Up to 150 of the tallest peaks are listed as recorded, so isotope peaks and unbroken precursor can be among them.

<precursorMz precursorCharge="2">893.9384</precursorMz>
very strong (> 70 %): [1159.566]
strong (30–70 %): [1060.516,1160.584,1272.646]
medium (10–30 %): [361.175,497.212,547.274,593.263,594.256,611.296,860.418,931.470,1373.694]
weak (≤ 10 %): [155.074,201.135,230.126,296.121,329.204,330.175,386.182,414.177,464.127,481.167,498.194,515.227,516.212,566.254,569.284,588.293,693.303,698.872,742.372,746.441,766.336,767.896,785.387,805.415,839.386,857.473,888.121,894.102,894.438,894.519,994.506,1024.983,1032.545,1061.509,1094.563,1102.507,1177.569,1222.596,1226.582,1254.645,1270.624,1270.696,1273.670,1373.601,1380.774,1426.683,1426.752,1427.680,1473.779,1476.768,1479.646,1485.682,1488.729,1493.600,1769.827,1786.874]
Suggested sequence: ANNNTIVEAEAIWGER 0.90
PTMs: none
Formula: C76H119N23O27
Monoisotopic mass: 1785.8646 Da
Precursor mass error: -1.3 ppm
Matched intensity: 39%
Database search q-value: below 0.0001
Assignments:
y3 361.175
b4 414.177
b5-H2O 497.212
b5-NH3 498.194
b5 515.227
b8-NH3 839.386
y7 860.418
y8 931.470
y9 1060.516
y10 1159.566
b12-H2O 1222.596
y11-H2O 1254.645
y11 1272.646
y12 1373.694
b13 1426.683
b13 isotope 1427.680

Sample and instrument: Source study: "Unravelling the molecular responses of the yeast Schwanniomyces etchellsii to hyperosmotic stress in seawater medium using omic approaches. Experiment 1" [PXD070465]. Conditions of this sample: organism: Schwanniomyces etchellsii; strain: CECT 11406; material: yeast cells. Protease: trypsin. Measurements were performed with TripleTOF 6600+ as the instrument.